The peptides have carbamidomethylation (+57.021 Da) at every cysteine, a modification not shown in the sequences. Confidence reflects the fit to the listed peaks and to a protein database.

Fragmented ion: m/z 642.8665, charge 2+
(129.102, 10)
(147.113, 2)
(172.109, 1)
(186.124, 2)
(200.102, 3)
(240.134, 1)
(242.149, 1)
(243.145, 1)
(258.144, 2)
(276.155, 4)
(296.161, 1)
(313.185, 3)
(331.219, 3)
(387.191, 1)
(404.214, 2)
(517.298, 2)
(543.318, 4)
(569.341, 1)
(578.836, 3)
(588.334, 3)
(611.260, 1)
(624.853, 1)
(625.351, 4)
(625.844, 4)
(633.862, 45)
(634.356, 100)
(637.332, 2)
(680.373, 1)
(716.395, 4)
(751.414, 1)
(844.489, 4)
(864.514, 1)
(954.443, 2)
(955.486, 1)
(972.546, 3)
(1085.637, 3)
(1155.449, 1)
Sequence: QALQKQALQEK (0.99)
PTMs: none
Formula: C55H97N17O18
Calculated mass: 1283.7197 Da
Precursor mass error: -1.0 ppm
Explained intensity: 89%
Bond coverage: 10 of 10
Measured neutral mass: 1283.718 Da
Peak assignments:
mz,ion
147.113,y1
276.155,y2
404.214,y3
517.298,y4
588.334,y5
716.395,y6
844.489,y7
972.546,y8
1085.637,y9
543.318,y9++
578.836,y10++
200.102,b2
313.185,b3
569.341,b5
129.102,y1-H2O
258.144,y2-H2O
387.191,y3-NH3
296.161,b3-NH3
680.373,b6-NH3
751.414,b7-NH3
172.109,a2
633.862,parent-H2O++
634.356,parent-NH3++
242.149,internal LQ

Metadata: Conditions of this sample: run type: standard. Peptide fragmentation: HCD. The sample consists of synthetic peptides.